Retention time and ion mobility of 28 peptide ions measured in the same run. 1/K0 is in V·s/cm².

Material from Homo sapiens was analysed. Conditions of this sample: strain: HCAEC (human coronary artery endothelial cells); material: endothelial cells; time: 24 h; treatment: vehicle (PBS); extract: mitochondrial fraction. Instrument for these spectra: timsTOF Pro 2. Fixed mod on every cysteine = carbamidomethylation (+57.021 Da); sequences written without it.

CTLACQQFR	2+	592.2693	15.3	0.877
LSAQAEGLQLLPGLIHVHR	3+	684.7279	42.0	0.962
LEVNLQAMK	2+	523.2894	27.5	0.845
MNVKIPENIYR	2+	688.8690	26.3	0.999
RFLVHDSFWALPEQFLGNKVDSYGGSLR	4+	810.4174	47.8	0.976
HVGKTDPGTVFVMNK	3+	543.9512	17.3	0.824
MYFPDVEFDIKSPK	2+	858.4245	41.8	1.107
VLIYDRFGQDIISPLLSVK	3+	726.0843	50.5	0.916
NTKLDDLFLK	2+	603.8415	30.5	0.927
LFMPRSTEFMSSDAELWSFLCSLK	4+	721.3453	39.0	0.961
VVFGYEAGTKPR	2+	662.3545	16.5	1.006
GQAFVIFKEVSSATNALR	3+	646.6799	44.3	0.925
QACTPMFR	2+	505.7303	16.0	0.833
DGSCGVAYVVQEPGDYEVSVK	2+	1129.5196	36.7	1.229
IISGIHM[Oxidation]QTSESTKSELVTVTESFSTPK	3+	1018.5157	33.6	1.100
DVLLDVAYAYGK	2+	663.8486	42.9	1.014
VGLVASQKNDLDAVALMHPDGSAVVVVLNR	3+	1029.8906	44.8	1.135
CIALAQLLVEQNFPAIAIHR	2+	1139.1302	51.4	1.302
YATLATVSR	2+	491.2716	16.4	0.827
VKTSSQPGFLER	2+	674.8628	14.1	0.955
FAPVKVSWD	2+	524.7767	32.5	0.841
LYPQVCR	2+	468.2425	14.8	0.805
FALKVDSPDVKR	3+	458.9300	19.1	0.783
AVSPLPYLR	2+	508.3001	31.9	0.837
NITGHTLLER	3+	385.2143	15.8	0.719
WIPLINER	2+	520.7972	36.1	0.855
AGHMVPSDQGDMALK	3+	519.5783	17.0	0.742
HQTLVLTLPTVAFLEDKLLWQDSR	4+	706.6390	52.2	0.969